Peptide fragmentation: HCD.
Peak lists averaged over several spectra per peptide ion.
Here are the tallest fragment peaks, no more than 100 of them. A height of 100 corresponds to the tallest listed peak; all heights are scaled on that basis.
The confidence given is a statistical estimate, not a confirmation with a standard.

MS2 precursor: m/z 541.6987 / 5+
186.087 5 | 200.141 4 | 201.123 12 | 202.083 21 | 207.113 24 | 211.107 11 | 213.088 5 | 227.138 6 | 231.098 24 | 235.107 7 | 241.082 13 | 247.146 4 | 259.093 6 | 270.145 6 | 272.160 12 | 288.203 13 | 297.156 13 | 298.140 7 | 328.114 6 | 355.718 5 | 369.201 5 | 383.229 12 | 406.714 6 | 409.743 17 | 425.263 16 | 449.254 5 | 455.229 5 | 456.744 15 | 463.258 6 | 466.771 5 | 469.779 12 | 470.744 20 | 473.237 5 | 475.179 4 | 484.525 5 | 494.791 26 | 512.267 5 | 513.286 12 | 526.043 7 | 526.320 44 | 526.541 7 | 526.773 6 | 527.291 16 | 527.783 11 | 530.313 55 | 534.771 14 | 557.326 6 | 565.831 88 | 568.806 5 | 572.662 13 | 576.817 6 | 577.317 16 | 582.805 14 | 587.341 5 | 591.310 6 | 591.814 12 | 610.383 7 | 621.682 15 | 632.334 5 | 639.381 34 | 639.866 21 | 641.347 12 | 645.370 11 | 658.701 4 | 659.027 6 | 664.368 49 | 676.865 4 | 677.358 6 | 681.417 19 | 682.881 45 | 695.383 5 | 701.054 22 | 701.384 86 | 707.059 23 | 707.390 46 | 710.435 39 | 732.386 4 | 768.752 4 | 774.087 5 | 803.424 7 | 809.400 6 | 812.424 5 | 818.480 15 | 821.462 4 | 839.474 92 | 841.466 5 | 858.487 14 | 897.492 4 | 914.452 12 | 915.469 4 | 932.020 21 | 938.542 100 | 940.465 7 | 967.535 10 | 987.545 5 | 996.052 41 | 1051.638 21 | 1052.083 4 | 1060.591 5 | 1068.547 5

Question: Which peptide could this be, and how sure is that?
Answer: SALNSLQGAFSARVNHLVEALTHLR - 0.99

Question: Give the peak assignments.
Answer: 186.087 is int. QG | 201.123 is int. SL | 202.083 is int. NS | 207.113 is int. FS-CO | 235.107 is int. FS | 272.160 is b3 | 288.203 is y2 | 355.718 is y6^2 | 425.263 is y3 | 455.229 is b5-H2O | 469.779 is y8^2 | 473.237 is b5 | 526.320 is y4 | 572.662 is y15^3 | 621.682 is y16^3 | 645.370 is y17^3 | 664.368 is y18^3 | 676.865 is p^4 | 707.059 is y19^3 | 707.390 is y19^3 iso1 | 710.435 is y6 | 821.462 is y7-H2O | 839.474 is y7 | 858.487 is y15^2 | 932.020 is y16^2 | 938.542 is y8 | 967.535 is y17^2 | 987.545 is y18-NH3^2 | 996.052 is y18^2 | 1051.638 is y9

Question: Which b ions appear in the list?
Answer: b3 and b5.